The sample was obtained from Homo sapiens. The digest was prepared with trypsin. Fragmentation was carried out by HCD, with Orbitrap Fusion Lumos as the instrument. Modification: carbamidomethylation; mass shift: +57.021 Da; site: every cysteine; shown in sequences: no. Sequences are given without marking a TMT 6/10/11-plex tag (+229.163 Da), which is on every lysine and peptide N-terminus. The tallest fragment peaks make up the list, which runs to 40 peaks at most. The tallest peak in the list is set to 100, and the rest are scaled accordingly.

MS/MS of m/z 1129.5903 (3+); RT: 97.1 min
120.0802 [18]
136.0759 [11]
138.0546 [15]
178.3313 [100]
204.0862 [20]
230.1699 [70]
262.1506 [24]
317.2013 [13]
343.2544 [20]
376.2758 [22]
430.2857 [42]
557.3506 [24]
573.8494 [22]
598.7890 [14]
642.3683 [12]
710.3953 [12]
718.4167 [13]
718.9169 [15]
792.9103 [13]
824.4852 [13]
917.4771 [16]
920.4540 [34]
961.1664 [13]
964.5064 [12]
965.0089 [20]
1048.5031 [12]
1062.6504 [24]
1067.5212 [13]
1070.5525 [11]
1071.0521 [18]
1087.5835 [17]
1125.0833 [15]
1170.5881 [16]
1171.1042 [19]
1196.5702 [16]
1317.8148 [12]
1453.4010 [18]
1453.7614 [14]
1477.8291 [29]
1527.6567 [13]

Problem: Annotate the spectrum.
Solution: 120.0802 imm(F) | 136.0759 imm(Y) | 230.1699 cleaved tag | 317.2013 b(1) | 376.2758 y(1) | 430.2857 b(2) | 642.3683 b(4) | 824.4852 y(11)^2+ | 920.4540 b(6) | 1062.6504 y(5) | 1067.5212 b(7) | 1087.5835 y(16)-17^2+ | 1196.5702 b(8) | 1317.8148 y(8) | 1477.8291 y(9) | 1527.6567 b(11)

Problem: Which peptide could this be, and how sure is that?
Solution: SIPDYDFESDEIVAVCAAIAEKEK (99%)

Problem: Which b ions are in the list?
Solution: b1, b2, b4, b6, b7, b8 and b11.